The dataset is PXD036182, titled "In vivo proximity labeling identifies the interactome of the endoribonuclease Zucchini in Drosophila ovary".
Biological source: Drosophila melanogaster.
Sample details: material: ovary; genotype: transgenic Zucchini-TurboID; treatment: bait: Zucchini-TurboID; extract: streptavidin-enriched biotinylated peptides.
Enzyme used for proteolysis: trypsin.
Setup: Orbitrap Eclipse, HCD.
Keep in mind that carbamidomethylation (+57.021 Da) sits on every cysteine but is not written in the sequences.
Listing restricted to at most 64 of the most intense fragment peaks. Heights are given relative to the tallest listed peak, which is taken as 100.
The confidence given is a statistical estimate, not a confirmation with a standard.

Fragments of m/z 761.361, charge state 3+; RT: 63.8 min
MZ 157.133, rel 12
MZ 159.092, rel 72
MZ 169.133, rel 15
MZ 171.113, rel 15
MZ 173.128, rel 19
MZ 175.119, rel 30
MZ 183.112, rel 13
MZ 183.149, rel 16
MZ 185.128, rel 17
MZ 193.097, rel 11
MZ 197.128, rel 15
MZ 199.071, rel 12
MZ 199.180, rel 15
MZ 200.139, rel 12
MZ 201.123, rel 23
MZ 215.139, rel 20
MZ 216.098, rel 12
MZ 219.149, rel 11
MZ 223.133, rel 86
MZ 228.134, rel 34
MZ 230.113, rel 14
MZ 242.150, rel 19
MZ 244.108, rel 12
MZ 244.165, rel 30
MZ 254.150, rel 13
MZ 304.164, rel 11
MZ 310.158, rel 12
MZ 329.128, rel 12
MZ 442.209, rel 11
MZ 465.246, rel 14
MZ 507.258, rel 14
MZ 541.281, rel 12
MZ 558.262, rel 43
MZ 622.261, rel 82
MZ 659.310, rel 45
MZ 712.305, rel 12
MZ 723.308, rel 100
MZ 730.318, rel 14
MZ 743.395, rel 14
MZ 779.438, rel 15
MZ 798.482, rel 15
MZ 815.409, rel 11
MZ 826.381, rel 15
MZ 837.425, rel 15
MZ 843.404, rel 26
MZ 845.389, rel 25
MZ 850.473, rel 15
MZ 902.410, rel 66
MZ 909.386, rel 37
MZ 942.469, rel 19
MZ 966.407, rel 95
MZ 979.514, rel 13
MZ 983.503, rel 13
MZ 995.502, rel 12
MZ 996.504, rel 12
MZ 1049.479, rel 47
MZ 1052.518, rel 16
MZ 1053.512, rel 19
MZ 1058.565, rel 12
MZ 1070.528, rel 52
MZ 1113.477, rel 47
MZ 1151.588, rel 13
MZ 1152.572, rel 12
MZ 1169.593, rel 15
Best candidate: LSNSPCALVAGVFGWTGNM[+15.9949]ER, 99%
Elemental formula: C98H152N28O31S2
Calculated mass: 2281.0620 Da
Explained intensity: 71%
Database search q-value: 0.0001
Taxon: Drosophila melanogaster
Precursor neutral mass: 2281.061 Da
Marked peaks: y1 (175.119), y2 (304.164), y5 (622.261), y6 (723.308), y7 (909.386), y8 (966.407), y9 (1113.477), b2 (201.123), b7 (730.318), b8 (843.404), b9 (942.469), b11 (1070.528), b12 (1169.593), y5-CH4SO (558.262), y6-CH4SO (659.310), y7-CH4SO (845.389), y8-CH4SO (902.410), y9-CH4SO (1049.479), b2-H2O (183.112), b7-H2O (712.305), b8-NH3 (826.381), b10-H2O (995.502), b11-H2O (1052.518), b12-H2O (1151.588), b12-NH3 (1152.572), a2 (173.128), a8 (815.409), int. AL-CO (157.133), int. VA (171.113), int. AL (185.128), int. VAG (228.134), int. GW (244.108), int. PCA (329.128), int. PCAL (442.209), int. PCALV (541.281), imm W (159.092), b10-H2O+i (996.504), b11-H2O+i (1053.512)